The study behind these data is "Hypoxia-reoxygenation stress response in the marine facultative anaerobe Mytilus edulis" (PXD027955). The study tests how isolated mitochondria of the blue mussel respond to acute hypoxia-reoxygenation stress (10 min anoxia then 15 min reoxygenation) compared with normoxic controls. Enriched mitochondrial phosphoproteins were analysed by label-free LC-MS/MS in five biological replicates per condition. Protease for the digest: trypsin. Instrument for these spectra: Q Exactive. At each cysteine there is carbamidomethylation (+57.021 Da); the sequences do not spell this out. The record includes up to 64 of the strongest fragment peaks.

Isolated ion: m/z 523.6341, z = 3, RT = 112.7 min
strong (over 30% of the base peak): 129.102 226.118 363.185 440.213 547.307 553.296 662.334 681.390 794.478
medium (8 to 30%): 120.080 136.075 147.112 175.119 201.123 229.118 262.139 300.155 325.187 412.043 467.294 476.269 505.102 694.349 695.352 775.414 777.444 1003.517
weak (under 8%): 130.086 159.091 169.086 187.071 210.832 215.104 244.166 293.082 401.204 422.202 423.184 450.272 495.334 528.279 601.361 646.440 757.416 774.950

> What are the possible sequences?
1. KLPQVDLIDALTDK: confident

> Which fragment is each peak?
147.11 [y1] | 262.14 [y2] | 363.19 [y3] | 476.27 [y4] | 547.31 [y5] | 662.33 [y6] | 775.41 [y7] | 1003.52 [y9] | 467.29 [b4] | 681.39 [b6] | 794.48 [b7] | 129.10 [y1-H2O] | 130.09 [y1-NH3] | 450.27 [b4-NH3] | 777.44 [b7-NH3] | 187.07 [int DA] | 201.12 [int DL-CO] | 215.10 [int VD] | 226.12 [int PQ] | 229.12 [int DL] | 300.16 [int IDA] | 325.19 [int PQV] | 401.20 [int DALT] | 440.21 [int PQVD] | 553.30 [int PQVDL]

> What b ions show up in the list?
b4, b6 and b7.

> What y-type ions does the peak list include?
y1, y2, y3, y4, y5, y6, y7 and y9.

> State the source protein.
Thioredoxin domain-containing protein (MEDL_39395, A0A8S3T5W7), residues 378 to 391.

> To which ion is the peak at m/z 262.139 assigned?
m/z 262.139, ion y2, the last 2 residues (DK), charge 1+.